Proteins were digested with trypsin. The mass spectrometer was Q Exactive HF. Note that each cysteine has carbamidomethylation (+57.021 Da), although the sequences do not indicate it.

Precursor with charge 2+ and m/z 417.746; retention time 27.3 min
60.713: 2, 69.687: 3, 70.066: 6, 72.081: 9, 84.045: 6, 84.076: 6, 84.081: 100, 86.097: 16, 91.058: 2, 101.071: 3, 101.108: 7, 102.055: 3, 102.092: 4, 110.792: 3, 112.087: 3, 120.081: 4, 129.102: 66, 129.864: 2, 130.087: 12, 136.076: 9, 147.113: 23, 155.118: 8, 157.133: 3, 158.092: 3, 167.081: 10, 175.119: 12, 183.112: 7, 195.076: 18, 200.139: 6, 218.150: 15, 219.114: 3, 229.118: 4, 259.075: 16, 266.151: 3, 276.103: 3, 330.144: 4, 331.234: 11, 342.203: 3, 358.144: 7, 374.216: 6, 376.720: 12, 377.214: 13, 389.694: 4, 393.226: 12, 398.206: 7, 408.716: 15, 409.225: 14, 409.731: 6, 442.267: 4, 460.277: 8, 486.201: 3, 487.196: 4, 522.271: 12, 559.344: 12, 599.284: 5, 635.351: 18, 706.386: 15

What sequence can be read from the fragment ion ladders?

Precursor record: m/z 417.746 | charge 2+ | neutral mass 833.477 Da.

The y series goes from the C-terminus, and its starting value is water plus a proton (19.018):
y1 175.119: +156.101 = R
y3 393.226: +218.107 = a mass that would fit A + F
y4 522.271: +129.045 = E
y5 635.351: +113.080 = L/I
y6 706.386: +71.035 = A
Subtracting the last y ion from MH+: 128.10 = K

Series: b; read from: N-terminus; start: a proton (1.007):
b2 200.139: +199.132 = a mass that would fit A + K
b4 442.267: +242.128 = a mass that would fit E + L/I, or K + N
From the last b ion to the whole peptide (MH+, less water): 374.21 = an open gap

What the steps support is KALE(218.107 Da)R; they leave the rest open. I and L are not distinguished.

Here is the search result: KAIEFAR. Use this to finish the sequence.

FA weighs 218.106, for the gap of 218.107.
The peptide's calculated mass is 833.476 Da.

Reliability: 99%
Marked peaks: 84.045 -> immonium E-H2O, 84.081 -> immonium K-NH3, 86.097 -> immonium L/I, 101.108 -> a1, 102.055 -> immonium E, 112.087 -> immonium R-NH3, 120.081 -> immonium F, 158.092 -> y1-NH3, 175.119 -> y1, 183.112 -> b2-NH3, 200.139 -> b2, 393.226 -> y3, 409.225 -> precursor-NH3²⁺, 442.267 -> b4, 522.271 -> y4, 635.351 -> y5, 706.386 -> y6